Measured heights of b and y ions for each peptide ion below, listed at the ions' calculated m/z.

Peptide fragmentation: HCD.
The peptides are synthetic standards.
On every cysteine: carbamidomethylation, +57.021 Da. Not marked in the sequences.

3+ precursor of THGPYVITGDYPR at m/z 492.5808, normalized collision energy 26
175.119  2 (y1)
239.114  6 (b2)
272.172  6 (y2)
296.135  2 (b3)
328.164  4 (b6^2+)
354.669  17 (y6^2+)
384.706  4 (b7^2+)
411.211  3 (y7^2+)
435.235  30 (y3)
550.262  17 (y4)
556.251  21 (b5)
607.283  69 (y5)
655.320  100 (b6)
708.331  100 (y6)
768.404  24 (b7)
821.415  14 (y7)

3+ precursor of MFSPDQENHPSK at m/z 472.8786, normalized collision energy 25
147.113  9 (y1)
234.145  2 (y2)
279.116  17 (b2)
331.198  13 (y3)
366.148  8 (b3)
420.204  3 (y7^2+)
468.257  2 (y4)
477.717  4 (y8^2+)
526.244  67 (y9^2+)
569.760  100 (y10^2+)
582.299  4 (y5)
643.294  38 (y11^2+)
711.342  4 (y6)
839.401  4 (y7)
954.428  6 (y8)
1051.480  4 (y9)

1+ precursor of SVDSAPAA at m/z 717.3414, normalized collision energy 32
161.092  3 (y2)
187.108  13 (b2)
258.145  100 (y3)
302.135  11 (b3)
329.182  5 (y4)
389.167  5 (b4)
460.204  3 (b5)

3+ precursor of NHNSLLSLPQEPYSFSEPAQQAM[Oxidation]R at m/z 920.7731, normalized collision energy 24
175.119  4 (y1)
252.109  5 (b2)
261.129  4 (y4^2+)
322.154  4 (y2)
366.152  2 (b3)
393.191  7 (y3)
409.203  39 (y7^2+)
453.184  3 (b4)
473.724  2 (y8^2+)
517.240  2 (y9^2+)
521.250  10 (y4)
552.793  2 (b10^2+)
566.268  11 (b5)
590.774  3 (y10^2+)
617.315  10 (b11^2+)
634.290  4 (y11^2+)
649.309  7 (y5)
665.841  4 (b12^2+)
679.352  27 (b6)
720.346  4 (y6)
747.373  3 (b13^2+)
764.348  58 (y13^2+)
766.384  19 (b7)
790.889  4 (b14^2+)
817.398  100 (y7)
828.870  7 (y14^2+)
864.423  4 (b15^2+)
879.468  74 (b8)
907.939  3 (b16^2+)
941.425  79 (y16^2+)
946.441  19 (y8)
972.460  5 (b17^2+)
976.521  2 (b9)
997.967  7 (y17^2+)
1033.473  34 (y9)
1041.484  2 (y18^2+)
1104.580  8 (b10)
1120.535  2 (b20^2+)
1180.542  15 (y10)
1184.564  1 (b21^2+)
1233.622  34 (b11)
1267.574  13 (y11)
1430.637  3 (y12)
1493.738  3 (b13)
1527.690  23 (y13)
1580.770  1 (b14)
1656.732  2 (y14)
1943.913  3 (b17)

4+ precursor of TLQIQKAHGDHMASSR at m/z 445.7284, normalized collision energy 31
175.119  14 (y1)
215.139  28 (b2)
343.198  6 (b3)
344.663  38 (y6^2+)
349.183  42 (y3)
420.220  100 (y4)
430.688  22 (y8^2+)
479.905  30 (y13^3+)
489.280  4 (b9^2+)
499.217  46 (y9^2+)
522.592  14 (y14^3+)
534.736  42 (y10^2+)
551.261  54 (y5)
560.286  6 (y15^3+)
598.783  50 (y11^2+)
615.323  6 (b11^2+)
662.812  28 (y12^2+)
688.320  34 (y6)
719.354  12 (y13^2+)
803.346  6 (y7)
860.368  32 (y8)
997.427  14 (y9)
1068.464  4 (y10)

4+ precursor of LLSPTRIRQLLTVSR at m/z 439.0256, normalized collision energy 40
175.119  47 (y1)
227.175  11 (b2)
262.151  9 (y2)
361.219  10 (y3)
411.260  1 (b4)
414.598  1 (y10^3+)
448.281  1 (y11^3+)
462.267  38 (y4)
480.632  22 (y12^3+)
486.801  3 (y8^2+)
509.642  100 (y13^3+)
533.330  9 (b9^2+)
543.343  9 (y9^2+)
547.337  73 (y14^3+)
575.351  25 (y5)
589.872  3 (b10^2+)
668.409  5 (b6)
688.435  10 (y6)
720.444  8 (y12^2+)
763.960  2 (y13^2+)
816.494  10 (y7)

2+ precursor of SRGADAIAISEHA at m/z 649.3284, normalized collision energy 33
227.114  100 (y2)
244.140  6 (b2)
336.177  4 (b7^2+)
356.156  12 (y3)
371.696  12 (b8^2+)
372.199  4 (b4)
428.238  5 (b9^2+)
443.188  24 (y4)
471.754  5 (b10^2+)
487.226  31 (b5)
556.273  8 (y5)
558.263  9 (b6)
604.805  28 (b12^2+)
605.812  1 (y12^2+)
627.310  10 (y6)
671.347  21 (b7)
740.394  2 (y7)
742.384  45 (b8)
811.431  9 (y8)
855.468  28 (b9)
926.458  2 (y9)
942.500  16 (b10)
1054.516  6 (y11)
1071.543  95 (b11)